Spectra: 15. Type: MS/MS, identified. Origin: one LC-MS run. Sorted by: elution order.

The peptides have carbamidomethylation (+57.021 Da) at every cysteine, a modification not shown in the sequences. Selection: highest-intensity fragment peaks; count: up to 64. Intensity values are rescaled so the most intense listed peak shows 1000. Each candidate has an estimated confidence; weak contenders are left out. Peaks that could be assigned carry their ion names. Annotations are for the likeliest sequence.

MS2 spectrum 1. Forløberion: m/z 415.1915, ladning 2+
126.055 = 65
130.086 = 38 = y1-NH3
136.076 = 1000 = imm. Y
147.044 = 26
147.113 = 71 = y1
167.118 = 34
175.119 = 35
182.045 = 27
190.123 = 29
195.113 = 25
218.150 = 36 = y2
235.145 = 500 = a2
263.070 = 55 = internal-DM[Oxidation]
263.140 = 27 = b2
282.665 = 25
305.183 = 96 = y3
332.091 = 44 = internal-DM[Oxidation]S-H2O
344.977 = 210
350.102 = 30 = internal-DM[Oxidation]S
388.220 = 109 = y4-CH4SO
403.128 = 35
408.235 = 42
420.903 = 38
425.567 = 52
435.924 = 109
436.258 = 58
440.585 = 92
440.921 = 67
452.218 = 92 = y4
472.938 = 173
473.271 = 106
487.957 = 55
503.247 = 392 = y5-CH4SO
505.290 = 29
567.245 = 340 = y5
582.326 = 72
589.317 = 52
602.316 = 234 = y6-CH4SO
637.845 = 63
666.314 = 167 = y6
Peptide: YVDM[Oxidation]SAK
Chance of being right: 99%
Modifications: oxidation on M4
Matched intensity: 68%
Protein match: ATP synthase peripheral stalk subunit OSCP, mitochondrial (Atp5po, Q9DB20)
Stretches of unproven order: none

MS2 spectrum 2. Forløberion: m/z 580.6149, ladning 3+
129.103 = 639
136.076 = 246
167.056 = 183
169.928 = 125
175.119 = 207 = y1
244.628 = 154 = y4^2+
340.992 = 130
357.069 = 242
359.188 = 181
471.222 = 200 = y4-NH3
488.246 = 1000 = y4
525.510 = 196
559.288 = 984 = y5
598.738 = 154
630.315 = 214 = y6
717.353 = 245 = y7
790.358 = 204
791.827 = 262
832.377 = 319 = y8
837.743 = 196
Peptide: KEHGVASQADSAAPSER
Chance of being right: 90%
Modifications: none
Matched intensity: 55%
Protein match: DnaJ homolog subfamily C member 2 (Dnajc2, P54103)
Stretches of unproven order: K1-A9, P14-E16

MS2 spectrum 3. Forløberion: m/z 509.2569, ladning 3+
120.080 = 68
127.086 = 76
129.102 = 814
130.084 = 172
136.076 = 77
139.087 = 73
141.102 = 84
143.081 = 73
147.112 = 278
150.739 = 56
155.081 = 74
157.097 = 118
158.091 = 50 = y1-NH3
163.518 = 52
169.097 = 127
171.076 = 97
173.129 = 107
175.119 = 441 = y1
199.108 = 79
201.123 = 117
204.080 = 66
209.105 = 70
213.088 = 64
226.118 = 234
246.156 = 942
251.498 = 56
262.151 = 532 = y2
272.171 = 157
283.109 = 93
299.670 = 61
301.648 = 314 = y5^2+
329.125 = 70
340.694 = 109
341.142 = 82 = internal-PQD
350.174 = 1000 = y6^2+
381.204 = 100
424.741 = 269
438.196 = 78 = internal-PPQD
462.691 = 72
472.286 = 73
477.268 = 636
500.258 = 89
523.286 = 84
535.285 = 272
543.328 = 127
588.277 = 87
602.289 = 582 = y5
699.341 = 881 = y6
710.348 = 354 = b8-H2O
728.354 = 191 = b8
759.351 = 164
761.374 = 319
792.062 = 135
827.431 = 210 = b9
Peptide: KPAESGASVPPQDSR
Chance of being right: 90%
Modifications: none
Matched intensity: 41%
Protein match: Epsin-2 (Epn2, Q8CHU3)
Stretches of unproven order: K1-S8, P11-D13

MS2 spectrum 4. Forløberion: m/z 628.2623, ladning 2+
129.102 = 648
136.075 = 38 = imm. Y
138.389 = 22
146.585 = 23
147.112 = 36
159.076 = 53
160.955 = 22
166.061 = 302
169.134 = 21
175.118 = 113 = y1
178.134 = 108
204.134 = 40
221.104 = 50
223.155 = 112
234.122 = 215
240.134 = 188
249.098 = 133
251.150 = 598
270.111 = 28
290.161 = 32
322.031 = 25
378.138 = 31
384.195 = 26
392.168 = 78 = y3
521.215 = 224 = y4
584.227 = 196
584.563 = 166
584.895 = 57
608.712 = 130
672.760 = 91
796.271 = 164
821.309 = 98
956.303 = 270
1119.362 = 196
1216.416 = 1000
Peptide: KPYECGECGR
Chance of being right: 90%
Modifications: only the fixed ones
Matched intensity: 8%
Stretches of unproven order: K1-G6, C8-G9

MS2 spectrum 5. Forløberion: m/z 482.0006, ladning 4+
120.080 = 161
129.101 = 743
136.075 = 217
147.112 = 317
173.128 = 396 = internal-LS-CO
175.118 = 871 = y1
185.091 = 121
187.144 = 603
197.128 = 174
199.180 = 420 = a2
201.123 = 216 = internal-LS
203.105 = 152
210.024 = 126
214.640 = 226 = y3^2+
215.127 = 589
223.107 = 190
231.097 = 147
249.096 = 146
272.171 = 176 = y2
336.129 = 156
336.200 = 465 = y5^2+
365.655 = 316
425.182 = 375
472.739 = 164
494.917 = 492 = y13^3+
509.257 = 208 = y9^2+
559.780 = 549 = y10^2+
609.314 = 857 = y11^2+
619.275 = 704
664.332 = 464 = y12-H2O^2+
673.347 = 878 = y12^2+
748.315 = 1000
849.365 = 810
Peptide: LLSEHQVTSSGDKDRPR
Chance of being right: 99%
Modifications: none
Matched intensity: 46%
Protein match: Tyrosine-protein kinase ABL2 (Abl2, Q4JIM5)
Stretches of unproven order: L1-E4, S9-D12, K13-D14

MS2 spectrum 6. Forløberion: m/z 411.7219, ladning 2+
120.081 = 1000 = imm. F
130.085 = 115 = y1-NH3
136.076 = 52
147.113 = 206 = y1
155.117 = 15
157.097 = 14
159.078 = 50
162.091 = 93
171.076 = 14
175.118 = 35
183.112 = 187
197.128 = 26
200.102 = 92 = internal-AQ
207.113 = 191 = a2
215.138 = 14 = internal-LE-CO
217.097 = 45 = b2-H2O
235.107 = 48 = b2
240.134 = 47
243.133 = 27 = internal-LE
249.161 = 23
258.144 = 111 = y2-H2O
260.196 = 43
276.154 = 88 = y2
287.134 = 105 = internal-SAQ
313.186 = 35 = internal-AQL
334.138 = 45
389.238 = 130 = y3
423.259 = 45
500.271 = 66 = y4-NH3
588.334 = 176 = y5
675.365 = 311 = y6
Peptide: FSAQLEK
Chance of being right: 99%
Modifications: none
Matched intensity: 80%
Protein match: Glycogen phosphorylase, brain form (Pygb, Q8CI94)
Stretches of unproven order: A3-Q4

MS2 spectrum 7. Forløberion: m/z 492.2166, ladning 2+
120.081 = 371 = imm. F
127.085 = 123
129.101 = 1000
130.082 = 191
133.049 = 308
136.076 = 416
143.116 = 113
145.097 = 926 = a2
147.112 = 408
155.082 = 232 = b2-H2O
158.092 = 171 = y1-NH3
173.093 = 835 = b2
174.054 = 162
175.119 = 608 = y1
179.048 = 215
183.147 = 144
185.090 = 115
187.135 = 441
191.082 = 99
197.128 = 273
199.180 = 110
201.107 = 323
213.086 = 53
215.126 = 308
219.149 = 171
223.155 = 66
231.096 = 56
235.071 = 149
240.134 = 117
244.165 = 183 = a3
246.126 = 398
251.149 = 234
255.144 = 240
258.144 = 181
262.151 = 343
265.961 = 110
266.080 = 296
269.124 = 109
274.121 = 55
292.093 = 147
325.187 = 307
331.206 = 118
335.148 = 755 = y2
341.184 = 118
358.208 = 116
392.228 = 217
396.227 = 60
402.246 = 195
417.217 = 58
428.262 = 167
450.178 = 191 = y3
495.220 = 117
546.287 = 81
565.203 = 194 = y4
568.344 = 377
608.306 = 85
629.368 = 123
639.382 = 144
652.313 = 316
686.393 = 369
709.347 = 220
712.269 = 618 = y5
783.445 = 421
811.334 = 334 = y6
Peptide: TAVFDDCR
Chance of being right: 99%
Modifications: only the fixed ones
Matched intensity: 33%
Protein match: Syntaxin-binding protein 3 (Stxbp3, Q60770)
Stretches of unproven order: T1-A2

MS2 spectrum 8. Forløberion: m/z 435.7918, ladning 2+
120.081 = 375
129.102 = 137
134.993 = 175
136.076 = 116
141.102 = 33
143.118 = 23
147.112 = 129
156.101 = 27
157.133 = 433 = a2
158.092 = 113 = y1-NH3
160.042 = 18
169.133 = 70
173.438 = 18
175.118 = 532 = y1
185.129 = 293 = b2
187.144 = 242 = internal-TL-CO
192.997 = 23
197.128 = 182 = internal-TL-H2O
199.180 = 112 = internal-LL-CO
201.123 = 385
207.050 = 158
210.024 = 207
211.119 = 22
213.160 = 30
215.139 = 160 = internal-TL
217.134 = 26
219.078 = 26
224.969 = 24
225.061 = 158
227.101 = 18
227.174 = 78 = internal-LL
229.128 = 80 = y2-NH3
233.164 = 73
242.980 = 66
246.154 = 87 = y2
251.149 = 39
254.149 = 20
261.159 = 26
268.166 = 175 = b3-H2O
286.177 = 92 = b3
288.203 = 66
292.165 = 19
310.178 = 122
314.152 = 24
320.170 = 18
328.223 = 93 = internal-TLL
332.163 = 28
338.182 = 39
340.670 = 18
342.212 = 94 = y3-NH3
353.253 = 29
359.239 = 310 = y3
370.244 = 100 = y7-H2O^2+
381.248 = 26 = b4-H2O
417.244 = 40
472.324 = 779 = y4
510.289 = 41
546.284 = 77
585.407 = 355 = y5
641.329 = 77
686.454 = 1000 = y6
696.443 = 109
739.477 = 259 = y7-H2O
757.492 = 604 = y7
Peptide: IATLLLAR
Chance of being right: 99%
Modifications: none
Matched intensity: 66%
Stretches of unproven order: none

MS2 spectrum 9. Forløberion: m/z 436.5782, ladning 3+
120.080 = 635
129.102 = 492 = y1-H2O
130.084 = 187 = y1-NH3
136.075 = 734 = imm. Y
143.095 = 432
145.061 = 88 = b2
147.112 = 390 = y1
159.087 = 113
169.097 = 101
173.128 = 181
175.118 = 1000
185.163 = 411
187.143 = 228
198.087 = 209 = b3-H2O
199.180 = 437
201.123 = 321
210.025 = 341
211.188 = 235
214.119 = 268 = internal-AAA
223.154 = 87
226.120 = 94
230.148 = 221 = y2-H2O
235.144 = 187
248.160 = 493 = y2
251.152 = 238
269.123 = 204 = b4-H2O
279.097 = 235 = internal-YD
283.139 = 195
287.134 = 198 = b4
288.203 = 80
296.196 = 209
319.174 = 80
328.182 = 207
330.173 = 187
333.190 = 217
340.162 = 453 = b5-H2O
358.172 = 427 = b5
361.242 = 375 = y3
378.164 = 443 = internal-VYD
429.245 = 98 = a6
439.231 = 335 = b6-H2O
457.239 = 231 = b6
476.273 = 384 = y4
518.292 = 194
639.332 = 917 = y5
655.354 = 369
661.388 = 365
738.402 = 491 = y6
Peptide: GSAAAVIVYDITK
Chance of being right: 99%
Modifications: none
Matched intensity: 52%
Protein match: Ras-related protein Rab-31 (Rab31, Q921E2)
Stretches of unproven order: G1-S2

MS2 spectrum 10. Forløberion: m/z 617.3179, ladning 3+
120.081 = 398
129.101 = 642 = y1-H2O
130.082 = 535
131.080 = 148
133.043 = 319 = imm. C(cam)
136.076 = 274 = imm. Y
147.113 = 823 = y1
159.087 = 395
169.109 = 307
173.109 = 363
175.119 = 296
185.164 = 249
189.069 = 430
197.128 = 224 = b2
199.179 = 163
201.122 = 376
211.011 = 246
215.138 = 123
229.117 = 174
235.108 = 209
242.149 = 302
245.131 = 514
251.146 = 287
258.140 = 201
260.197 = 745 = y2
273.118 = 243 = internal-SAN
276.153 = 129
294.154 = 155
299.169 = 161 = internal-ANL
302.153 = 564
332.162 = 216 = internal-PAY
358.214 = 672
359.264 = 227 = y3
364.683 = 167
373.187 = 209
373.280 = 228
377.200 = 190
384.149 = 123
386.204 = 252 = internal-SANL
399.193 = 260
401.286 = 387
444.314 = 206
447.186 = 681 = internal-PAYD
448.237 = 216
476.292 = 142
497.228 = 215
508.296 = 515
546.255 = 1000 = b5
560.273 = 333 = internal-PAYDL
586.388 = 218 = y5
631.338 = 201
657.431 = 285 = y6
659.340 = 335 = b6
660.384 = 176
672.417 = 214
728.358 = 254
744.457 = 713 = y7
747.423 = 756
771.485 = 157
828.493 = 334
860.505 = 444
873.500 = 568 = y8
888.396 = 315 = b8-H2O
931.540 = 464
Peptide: VPAYDLCSAESANLVLK
Chance of being right: 99%
Modifications: only the fixed ones
Matched intensity: 40%
Protein match: von Willebrand factor A domain-containing protein 5A (Vwa5a, Q99KC8)
Stretches of unproven order: V1-P2, A3-D5, C7-A9, N13-L14

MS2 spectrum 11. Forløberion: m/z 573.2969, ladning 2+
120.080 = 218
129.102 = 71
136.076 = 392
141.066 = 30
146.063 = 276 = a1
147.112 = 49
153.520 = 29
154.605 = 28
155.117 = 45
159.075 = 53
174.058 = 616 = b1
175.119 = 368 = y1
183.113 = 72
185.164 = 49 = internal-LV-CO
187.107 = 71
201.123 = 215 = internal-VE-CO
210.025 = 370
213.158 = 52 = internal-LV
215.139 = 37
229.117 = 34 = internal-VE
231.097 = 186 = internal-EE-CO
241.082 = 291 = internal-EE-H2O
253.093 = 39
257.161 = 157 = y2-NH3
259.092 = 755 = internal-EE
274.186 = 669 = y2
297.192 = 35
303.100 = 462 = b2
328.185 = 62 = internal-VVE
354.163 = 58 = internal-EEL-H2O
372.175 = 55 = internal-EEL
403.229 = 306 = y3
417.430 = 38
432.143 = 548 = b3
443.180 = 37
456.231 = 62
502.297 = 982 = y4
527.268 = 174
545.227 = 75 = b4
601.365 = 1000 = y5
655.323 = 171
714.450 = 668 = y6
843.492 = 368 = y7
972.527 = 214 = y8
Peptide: [Acetyl]-MEELVVEVR
Chance of being right: 99%
Modifications: acetylation on the N-terminus
Matched intensity: 81%
Protein match: Fragile X messenger ribonucleoprotein 1 (Fmr1, P35922)
Stretches of unproven order: none

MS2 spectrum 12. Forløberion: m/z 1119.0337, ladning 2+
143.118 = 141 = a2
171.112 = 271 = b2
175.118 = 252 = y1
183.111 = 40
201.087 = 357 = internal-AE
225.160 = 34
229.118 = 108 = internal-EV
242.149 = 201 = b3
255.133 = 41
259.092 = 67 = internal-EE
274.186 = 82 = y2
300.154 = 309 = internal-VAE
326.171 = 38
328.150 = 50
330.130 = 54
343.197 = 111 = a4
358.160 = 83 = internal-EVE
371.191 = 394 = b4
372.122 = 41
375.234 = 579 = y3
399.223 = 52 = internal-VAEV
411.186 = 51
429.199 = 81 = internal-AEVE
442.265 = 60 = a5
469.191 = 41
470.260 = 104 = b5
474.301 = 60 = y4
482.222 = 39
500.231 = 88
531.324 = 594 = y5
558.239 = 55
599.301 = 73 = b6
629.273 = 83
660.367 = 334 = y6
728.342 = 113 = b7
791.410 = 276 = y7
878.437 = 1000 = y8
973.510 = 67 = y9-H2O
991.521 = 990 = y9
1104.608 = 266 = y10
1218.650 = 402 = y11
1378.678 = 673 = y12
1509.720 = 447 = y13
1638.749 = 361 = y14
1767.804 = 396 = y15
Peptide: AVAEVEEMCNILSMEGVTVR
Chance of being right: 99%
Modifications: only the fixed ones
Matched intensity: 93%
Protein match: Glycine amidinotransferase, mitochondrial (Gatm, Q9D964)
Stretches of unproven order: A1-V2

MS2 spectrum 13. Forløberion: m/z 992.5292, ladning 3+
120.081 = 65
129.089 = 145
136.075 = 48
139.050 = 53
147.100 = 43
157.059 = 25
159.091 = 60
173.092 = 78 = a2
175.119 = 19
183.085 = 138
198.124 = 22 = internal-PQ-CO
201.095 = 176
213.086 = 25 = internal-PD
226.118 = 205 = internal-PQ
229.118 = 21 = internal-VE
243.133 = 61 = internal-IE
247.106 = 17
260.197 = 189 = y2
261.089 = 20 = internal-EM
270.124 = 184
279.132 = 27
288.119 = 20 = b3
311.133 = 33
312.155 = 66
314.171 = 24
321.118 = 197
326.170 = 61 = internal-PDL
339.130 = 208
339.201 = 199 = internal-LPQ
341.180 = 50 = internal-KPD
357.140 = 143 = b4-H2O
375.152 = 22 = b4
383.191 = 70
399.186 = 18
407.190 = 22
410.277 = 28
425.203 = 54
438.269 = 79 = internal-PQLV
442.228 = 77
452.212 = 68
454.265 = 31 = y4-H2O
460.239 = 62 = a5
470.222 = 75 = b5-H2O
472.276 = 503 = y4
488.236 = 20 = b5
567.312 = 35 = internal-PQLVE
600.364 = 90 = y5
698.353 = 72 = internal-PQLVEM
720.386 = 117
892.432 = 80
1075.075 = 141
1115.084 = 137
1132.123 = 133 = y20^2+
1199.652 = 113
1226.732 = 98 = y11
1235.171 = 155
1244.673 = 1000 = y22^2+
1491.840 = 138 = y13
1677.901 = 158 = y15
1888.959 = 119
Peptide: EASSLPQLVEMIADHQIETGLLKPDLK
Chance of being right: 90%
Modifications: none
Matched intensity: 57%
Protein match: Electrogenic sodium bicarbonate cotransporter 1 (Slc4a4, O88343)
Stretches of unproven order: E1-S3, P6-Q7, L8-I12, A13-D14, H15-Q16, I17-L22, P24-D25, L26-K27

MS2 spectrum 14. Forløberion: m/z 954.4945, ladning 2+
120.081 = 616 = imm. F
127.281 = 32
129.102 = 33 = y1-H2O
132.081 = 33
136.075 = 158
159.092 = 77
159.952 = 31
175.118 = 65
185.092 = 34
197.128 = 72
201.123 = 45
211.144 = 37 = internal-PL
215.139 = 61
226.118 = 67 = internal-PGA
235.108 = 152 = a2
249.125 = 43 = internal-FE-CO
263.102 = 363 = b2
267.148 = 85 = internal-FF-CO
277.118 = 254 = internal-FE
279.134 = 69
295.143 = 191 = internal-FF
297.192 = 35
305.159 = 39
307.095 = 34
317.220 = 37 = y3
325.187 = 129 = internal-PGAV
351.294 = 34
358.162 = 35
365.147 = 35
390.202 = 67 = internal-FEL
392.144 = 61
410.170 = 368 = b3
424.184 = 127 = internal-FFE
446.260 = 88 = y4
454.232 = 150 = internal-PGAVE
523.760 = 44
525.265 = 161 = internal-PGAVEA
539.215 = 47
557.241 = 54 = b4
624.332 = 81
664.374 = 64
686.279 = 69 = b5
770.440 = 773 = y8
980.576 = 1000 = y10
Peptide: DFFFELEPLPGAVEAVK
Chance of being right: 99%
Modifications: none
Matched intensity: 80%
Protein match: 5'(3')-deoxyribonucleotidase, mitochondrial (Nt5m, Q8VCE6)
Stretches of unproven order: D1-F2, L6-E7, P8-L9, P10-V13, A15-K17

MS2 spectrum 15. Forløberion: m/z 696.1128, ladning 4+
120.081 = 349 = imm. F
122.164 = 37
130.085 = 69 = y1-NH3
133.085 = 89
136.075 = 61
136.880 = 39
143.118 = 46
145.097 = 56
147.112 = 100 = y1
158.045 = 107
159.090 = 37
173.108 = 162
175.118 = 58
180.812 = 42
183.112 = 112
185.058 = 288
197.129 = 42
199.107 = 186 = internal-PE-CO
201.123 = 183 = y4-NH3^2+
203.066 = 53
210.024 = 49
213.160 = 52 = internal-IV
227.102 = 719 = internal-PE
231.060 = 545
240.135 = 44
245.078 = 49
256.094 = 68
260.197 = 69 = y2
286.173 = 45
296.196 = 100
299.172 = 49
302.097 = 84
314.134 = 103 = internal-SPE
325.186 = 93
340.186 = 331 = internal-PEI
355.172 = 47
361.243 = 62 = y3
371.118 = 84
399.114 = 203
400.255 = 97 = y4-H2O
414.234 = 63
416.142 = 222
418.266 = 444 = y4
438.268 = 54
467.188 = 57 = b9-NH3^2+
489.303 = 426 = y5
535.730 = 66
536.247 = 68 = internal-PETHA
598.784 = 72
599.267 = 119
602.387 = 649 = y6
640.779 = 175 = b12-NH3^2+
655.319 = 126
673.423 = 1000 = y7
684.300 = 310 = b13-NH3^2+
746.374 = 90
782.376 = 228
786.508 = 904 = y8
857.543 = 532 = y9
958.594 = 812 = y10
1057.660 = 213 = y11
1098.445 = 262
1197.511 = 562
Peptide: NDANPETHAFVTSPEIVTALAIAGTLK as its M+1 isotope
Chance of being right: 90%
Modifications: none
Matched intensity: 63%
Stretches of unproven order: N1-I16

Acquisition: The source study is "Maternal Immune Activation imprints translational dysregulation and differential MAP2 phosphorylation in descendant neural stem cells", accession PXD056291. Biological source: Mus musculus. Recorded for this sample: material: neural stem cell line from fetal forebrain. Digestion: trypsin. Instrument of acquisition: Q Exactive.